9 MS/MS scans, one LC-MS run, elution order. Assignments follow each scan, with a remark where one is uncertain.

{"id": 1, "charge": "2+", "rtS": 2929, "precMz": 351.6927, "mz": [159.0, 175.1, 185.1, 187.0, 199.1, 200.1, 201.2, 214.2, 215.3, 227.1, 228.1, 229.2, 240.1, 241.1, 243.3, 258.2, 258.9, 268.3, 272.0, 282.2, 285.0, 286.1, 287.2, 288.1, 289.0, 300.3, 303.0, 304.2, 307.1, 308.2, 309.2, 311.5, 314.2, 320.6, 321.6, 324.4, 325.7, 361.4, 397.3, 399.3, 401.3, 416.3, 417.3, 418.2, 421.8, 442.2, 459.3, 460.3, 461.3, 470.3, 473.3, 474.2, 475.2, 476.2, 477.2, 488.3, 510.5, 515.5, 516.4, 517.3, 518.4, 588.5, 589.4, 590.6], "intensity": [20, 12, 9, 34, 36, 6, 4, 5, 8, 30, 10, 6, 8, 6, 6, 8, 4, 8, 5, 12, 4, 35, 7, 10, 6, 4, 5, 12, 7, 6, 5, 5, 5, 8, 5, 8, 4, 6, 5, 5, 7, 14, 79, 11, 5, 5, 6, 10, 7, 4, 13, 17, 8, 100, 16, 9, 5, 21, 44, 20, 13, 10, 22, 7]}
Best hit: no confident match

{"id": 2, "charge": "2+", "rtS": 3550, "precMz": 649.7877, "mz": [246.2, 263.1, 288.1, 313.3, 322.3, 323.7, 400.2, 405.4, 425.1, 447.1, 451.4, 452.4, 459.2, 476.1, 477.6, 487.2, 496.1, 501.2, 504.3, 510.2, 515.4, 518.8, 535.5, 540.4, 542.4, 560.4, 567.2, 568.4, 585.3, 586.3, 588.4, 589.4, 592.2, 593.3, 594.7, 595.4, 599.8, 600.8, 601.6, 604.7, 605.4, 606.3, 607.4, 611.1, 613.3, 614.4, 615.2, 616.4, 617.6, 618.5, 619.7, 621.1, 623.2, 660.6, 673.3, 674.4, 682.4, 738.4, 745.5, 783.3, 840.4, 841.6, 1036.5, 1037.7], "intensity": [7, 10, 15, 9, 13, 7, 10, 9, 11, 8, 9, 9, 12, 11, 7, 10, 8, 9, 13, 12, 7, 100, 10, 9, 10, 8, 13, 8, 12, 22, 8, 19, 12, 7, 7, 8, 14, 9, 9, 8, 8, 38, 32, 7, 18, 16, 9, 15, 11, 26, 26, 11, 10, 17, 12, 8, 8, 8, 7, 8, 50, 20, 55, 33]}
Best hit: DM(ox)PVGTDAASYR
Confidence in the match: 0.95
Next best: none
Formula: C53H83N15O21S; Intensity explained: 34%; Cleavages seen: 7 of 11
Identified fragments:
425.1: y3
496.1: y4
567.2: y5
682.4: y6
783.3: y7
840.4: y8
1036.5: y10
518.8: y10^2
263.1: b2
459.2: b4
841.6: y8 M+1
1037.7: y10 M+1

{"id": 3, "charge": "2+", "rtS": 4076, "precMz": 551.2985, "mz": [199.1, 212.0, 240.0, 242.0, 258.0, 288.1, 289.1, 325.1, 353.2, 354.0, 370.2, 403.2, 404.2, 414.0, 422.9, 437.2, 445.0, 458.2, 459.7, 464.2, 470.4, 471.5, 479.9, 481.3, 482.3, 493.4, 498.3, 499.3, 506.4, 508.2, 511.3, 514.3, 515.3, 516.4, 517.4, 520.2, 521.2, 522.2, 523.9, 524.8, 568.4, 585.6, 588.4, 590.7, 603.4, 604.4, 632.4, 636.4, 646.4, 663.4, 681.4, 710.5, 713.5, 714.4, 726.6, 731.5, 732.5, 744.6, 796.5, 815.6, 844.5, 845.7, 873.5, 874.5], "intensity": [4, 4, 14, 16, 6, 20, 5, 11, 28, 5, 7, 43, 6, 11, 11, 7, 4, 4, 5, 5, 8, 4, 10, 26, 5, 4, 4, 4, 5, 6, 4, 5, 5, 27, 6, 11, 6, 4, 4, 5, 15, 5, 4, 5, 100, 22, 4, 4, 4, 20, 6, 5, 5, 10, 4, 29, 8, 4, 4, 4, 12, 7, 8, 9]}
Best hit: EQLQSIDLR
Confidence in the match: 0.98
Next best: none
Formula: C46H80N14O17; Intensity explained: 63%; Cleavages seen: 6 of 8
Identified fragments:
288.1: y2
403.2: y3
516.4: y4
603.4: y5
731.5: y6
844.5: y7
422.9: y7^2
499.3: b4
498.3: y4-H2O
714.4: y6-NH3
414.0: y7-H2O^2
240.0: b2-H2O
353.2: b3-H2O
481.3: b4-H2O
568.4: b5-H2O
681.4: b6-H2O
796.5: b7-H2O
354.0: b3-H2O M+1
404.2: y3 M+1
517.4: y4 M+1
604.4: y5 M+1
732.5: y6 M+1
845.7: y7 M+1

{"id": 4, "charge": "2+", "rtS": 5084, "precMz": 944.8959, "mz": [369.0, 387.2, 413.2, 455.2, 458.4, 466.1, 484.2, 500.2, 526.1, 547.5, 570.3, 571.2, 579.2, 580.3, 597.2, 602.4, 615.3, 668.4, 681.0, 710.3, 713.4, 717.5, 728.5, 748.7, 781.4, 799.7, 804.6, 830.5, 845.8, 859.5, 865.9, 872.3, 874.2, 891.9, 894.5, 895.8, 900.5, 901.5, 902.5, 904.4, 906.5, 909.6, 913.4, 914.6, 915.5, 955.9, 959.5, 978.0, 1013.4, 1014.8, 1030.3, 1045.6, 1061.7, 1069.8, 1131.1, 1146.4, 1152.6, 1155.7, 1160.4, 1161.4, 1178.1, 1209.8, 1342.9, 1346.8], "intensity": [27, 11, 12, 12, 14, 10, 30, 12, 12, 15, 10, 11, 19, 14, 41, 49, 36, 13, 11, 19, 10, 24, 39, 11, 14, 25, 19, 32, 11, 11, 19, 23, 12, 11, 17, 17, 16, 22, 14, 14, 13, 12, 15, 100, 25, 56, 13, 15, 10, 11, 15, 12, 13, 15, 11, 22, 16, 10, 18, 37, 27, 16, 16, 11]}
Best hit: unknown

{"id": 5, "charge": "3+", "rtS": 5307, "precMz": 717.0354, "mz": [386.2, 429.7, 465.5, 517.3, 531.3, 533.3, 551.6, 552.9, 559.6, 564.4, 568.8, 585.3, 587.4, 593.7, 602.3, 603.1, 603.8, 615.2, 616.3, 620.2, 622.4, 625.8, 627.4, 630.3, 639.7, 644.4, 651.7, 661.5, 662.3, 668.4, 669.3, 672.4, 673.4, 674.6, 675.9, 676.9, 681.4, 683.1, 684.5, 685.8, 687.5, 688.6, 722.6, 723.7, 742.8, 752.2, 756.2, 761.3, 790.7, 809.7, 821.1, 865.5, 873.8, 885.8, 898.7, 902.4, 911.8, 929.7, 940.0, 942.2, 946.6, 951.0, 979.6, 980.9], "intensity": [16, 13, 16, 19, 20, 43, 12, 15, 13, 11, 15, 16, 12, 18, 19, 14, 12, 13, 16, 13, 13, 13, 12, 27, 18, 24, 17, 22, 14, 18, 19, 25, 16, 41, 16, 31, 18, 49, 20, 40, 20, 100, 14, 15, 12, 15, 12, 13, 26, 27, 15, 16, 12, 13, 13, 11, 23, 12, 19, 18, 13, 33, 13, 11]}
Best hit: no confident match

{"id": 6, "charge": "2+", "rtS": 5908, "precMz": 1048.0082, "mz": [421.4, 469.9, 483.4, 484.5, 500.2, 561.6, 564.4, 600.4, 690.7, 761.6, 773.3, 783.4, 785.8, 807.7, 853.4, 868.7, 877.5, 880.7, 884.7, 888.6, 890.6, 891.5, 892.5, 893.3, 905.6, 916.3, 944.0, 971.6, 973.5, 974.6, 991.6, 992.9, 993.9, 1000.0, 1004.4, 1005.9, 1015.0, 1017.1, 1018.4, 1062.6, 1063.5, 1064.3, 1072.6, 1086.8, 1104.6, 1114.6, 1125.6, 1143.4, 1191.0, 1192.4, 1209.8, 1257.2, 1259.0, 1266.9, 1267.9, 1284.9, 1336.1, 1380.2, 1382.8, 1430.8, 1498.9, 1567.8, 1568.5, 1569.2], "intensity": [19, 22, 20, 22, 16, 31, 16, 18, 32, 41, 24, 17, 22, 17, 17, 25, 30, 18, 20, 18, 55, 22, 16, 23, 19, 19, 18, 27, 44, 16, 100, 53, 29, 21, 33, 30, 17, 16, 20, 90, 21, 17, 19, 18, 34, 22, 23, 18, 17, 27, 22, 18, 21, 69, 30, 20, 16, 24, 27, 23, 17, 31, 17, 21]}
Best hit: LLDWGEDGFATEAETTALR
Confidence in the match: 0.95
Next best: none
Formula: C92H139N23O33; Intensity explained: 39%; Cleavages seen: 10 of 18
Identified fragments:
561.6: y5
690.7: y6
761.6: y7
890.6: y8
991.6: y9
1062.6: y10
1209.8: y11
1266.9: y12
1567.8: y15
877.5: y16^2
1104.6: b10
1086.8: b10-H2O
868.7: b8-H2O or y16-H2O^2
891.5: y8 M+1
1063.5: y10 M+1
1267.9: y12 M+1

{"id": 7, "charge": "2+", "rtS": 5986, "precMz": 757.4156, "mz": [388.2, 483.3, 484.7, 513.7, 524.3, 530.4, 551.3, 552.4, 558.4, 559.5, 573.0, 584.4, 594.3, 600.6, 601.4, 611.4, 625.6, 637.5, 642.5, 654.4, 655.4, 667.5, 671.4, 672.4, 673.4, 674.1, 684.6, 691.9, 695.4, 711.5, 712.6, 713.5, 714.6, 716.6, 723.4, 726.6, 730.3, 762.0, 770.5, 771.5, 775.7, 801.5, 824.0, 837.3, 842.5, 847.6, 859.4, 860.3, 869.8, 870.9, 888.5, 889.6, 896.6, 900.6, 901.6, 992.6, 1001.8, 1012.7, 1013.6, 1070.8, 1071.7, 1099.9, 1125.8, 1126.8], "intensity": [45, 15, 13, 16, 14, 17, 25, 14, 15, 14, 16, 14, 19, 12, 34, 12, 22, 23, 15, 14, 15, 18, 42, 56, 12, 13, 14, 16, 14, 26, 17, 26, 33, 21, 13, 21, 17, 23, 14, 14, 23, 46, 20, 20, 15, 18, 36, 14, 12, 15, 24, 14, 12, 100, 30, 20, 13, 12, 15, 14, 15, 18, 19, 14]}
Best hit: SLDQGIVEAAELLR
Confidence in the match: 0.95
Next best: none
Formula: C65H112N18O23; Intensity explained: 31%; Cleavages seen: 6 of 13
Identified fragments:
530.4: y4
601.4: y5
672.4: y6
801.5: y7
900.6: y8
1013.6: y9
713.5: b7
842.5: b8
584.4: y5-NH3
654.4: y6-H2O
483.3: b5-H2O
695.4: b7-H2O
673.4: y6 M+1
901.6: y8 M+1

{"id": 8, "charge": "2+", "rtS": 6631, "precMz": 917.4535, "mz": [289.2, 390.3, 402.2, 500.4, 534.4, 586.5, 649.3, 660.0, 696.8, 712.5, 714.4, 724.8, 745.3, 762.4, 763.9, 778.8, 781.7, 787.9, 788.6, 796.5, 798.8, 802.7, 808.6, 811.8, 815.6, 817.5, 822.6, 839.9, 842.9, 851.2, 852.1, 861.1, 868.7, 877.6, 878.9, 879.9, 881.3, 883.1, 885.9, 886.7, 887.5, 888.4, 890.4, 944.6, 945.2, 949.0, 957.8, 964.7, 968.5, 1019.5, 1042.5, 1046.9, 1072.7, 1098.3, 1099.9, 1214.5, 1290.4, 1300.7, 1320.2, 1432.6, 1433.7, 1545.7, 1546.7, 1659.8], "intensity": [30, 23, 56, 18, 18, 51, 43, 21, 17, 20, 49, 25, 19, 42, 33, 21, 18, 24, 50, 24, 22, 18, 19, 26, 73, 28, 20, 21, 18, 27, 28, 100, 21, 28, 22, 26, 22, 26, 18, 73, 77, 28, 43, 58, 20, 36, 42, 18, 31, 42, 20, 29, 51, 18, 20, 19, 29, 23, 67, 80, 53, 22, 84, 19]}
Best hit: no confident match

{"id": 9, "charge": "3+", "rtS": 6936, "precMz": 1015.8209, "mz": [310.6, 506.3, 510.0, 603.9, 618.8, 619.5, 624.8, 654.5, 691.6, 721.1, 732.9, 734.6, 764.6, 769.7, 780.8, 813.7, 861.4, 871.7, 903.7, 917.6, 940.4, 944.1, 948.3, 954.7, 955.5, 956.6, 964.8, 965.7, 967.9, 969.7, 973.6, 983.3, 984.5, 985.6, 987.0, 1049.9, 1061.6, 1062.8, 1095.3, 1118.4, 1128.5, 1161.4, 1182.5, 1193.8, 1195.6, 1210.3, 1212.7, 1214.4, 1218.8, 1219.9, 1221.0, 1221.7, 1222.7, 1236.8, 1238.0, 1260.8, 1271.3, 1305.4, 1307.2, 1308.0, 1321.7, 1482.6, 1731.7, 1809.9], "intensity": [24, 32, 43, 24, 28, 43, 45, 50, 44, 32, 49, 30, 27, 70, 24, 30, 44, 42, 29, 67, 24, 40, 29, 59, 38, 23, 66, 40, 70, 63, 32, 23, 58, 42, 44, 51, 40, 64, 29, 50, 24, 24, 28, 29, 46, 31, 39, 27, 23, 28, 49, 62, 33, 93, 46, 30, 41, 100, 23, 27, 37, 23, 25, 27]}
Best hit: no confident match

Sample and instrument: Species listed for the study: Triticum aestivum and [Pennisetum] glaucum subsp. monodii. Comparative physiological and proteomic study of drought stress responses in drought-tolerant and susceptible genotypes of pearl millet (843-22B, ICTP8203) and wheat (White Fife, TRI 5630). Roots, leaves and seeds were collected from well-watered control and drought-stressed plants with four biological replicates per condition to define stay-green and senescence proteome signatures. Recorded for this sample: extract: total protein, SDS-PAGE pre-fractionated, in-gel tryptic digest. The proteins had been digested by trypsin. Fragment spectra were generated by CID and measured on LTQ Orbitrap Elite. MS2 resolution: low (0.5 m/z tolerance).